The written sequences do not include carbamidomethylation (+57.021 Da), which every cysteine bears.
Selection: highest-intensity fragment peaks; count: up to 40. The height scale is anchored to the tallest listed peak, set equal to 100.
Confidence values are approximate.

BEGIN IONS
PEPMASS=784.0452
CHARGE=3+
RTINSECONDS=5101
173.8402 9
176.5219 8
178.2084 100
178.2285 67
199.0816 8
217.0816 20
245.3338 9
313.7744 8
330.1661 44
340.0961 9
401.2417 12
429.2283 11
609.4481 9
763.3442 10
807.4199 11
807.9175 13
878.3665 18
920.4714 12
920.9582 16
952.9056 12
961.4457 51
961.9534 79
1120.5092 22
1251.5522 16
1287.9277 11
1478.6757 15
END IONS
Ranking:
  TDLVPAFQNLMK[GG]DCEAEVR: 90%
Modified residues: a diglycine remnant of ubiquitin on K12
Molecular formula: C99H160N28O34S2
Precursor error: +1.9 ppm
Bonds covered: 8 of 18
Source protein: Serine/threonine-protein phosphatase 2A 65 kDa regulatory subunit A alpha isoform (PPP2R1A, P30153)
Residues: 281-299
Taxon: Homo sapiens
Stretches of unproven order: T1-D2, P5-Q8, N9-L10, C14-R19
Fragment ions: 961.9534: y15^2+ M+1 | 961.4457: y15^2+ | 330.1661: b3 | 1120.5092: y8 | 217.0816: b2 | 878.3665: y7 | 1251.5522: y9 | 1478.6757: y11 | 401.2417: a4 | 429.2283: b4 | 763.3442: y6

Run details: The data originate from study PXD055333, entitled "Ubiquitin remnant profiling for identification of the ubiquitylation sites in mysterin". The sample is from Homo sapiens. The sample: strain: HEK293T; material: cells; extract: K-ε-GG ubiquitin remnant peptide enrichment. The sample was digested using trypsin. Fragmentation: HCD; instrument: Orbitrap Fusion Lumos.